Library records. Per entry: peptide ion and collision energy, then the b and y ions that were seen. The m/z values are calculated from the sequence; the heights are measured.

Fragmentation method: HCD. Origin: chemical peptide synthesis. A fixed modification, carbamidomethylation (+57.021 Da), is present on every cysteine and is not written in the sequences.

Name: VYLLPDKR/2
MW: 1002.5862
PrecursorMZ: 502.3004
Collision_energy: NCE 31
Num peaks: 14
175.119 15 y1
258.150 11 y4++
263.139 98 b2
303.214 96 y2
314.692 8 y5++
371.235 9 y6++
376.223 47 b3
418.241 3 y3
452.766 23 y7++
489.307 3 b4
515.294 97 y4
628.378 57 y5
741.462 100 y6
904.525 18 y7

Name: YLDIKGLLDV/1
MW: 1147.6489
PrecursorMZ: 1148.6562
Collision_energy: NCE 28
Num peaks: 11
277.155 13 b2
392.182 100 b3
505.266 35 b4
633.361 15 b5
644.398 55 y6
690.382 40 b6
757.482 42 y7
803.466 90 b7
872.509 12 y8
916.550 72 b8
1031.577 56 b9

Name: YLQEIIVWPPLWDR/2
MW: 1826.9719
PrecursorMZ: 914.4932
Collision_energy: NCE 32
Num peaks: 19
175.119 16 y1
277.155 11 b2
290.146 2 y2
405.213 15 b3
476.225 3 y3
534.256 25 b4
589.309 1 y4
647.340 14 b5
686.362 10 y5
760.424 5 b6
783.415 100 y6
859.492 2 b7
969.494 57 y7
1045.572 1 b8
1068.562 50 y8
1181.647 54 y9
1294.731 15 y10
1423.773 12 y11
1551.832 2 y12

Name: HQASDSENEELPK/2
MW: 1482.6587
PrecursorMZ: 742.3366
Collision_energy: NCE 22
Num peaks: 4
244.166 100 y2
266.125 100 b2
1218.548 100 y11
1240.508 50 b11

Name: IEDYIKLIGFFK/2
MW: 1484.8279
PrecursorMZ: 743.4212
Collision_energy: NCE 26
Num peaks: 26
147.113 26 y1
243.134 37 b2
294.181 30 y2
358.161 41 b3
426.771 1 y7++
441.250 7 y3
498.271 45 y4
521.224 40 b4
564.844 22 y9++
596.834 2 b10++
611.355 25 y5
622.358 100 y10++
634.308 19 b5
686.879 67 y11++
724.439 43 y6
762.403 6 b6
852.534 78 y7
875.487 21 b7
965.618 40 y8
988.571 22 b8
1045.593 6 b9
1128.682 16 y9
1192.661 15 b10
1243.708 44 y10
1339.730 9 b11
1372.751 7 y11

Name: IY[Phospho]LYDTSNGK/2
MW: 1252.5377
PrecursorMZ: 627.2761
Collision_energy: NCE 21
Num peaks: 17
147.113 5 y1
204.134 6 y2
318.177 4 y3
357.121 100 b2
405.209 10 y4
470.205 44 b3
506.257 30 y5
570.734 2 y9++
621.284 39 y6
633.268 22 b4
748.295 23 b5
784.347 47 y7
849.343 5 b6
897.431 95 y8
1050.418 2 b8
1107.439 1 b9
1140.461 31 y9

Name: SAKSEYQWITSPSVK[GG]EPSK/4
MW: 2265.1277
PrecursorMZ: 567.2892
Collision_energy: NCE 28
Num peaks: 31
147.113 12 y1
159.076 8 b2
234.145 4 y2
329.182 2 y8+++
331.198 15 y3
333.658 5 b6++
351.693 3 y5++
397.688 11 b7++
401.227 7 y6++
444.743 2 y7++
460.240 8 y4
490.727 9 b8++
491.596 2 y12+++
493.269 100 y8++
503.246 24 b5
536.785 28 y9++
547.269 3 b9++
587.309 23 y10++
597.793 3 b10++
643.851 21 y11++
666.309 30 b6
702.378 28 y5
707.348 5 b18+++
736.891 22 y12++
794.368 39 b7
801.446 9 y6
888.479 12 y7
980.447 16 b8
985.531 33 y8
1072.563 15 y9
1173.611 22 y10